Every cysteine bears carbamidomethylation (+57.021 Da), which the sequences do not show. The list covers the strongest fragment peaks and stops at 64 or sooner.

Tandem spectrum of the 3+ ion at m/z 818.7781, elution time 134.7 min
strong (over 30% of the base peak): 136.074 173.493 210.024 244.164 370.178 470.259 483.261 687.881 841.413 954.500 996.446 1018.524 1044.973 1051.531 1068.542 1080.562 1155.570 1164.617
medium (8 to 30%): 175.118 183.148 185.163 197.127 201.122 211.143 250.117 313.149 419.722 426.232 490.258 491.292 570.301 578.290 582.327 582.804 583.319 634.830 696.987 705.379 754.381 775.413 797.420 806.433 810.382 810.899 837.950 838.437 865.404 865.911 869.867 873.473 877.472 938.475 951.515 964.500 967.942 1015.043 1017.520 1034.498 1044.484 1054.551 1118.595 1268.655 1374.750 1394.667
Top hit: SPQLGVQAGLEPILSSATVDSTKR
Est. probability: 0.98
Not ruled out: -
Molecular formula: C105H180N30O37
Monoisotopic mass: 2453.3126 Da
Bond coverage: 14 of 23
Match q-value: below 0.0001
Organism: Mus musculus
Order taken from the database: S1-Q3, G5-V6, Q7-G9, P12-I13, V19-D20, S21-K23
Explained peaks:
y1 +R 175.118
y4 +STK 491.292
y6 +VD 705.379
y7 +T 806.433
y8 +A 877.472
y9 +S 964.500
y10 +S 1051.531
y11 +L 1164.617
y13 +PI 1374.750
y13^2+ 687.881
y20^2+ 1015.043
b3 +SPQ 313.149
b4 +L 426.232
b6 +GV 582.327
b9 +QAG 838.437
b10 +L 951.515
b11 +E 1080.562
y10-NH3 1034.498

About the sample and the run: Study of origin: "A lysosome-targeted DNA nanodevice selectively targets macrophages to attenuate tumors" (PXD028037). The biological material was derived from Mus musculus. Enzyme: trypsin. Instrument used: Orbitrap Fusion Lumos. Fragmentation used: HCD.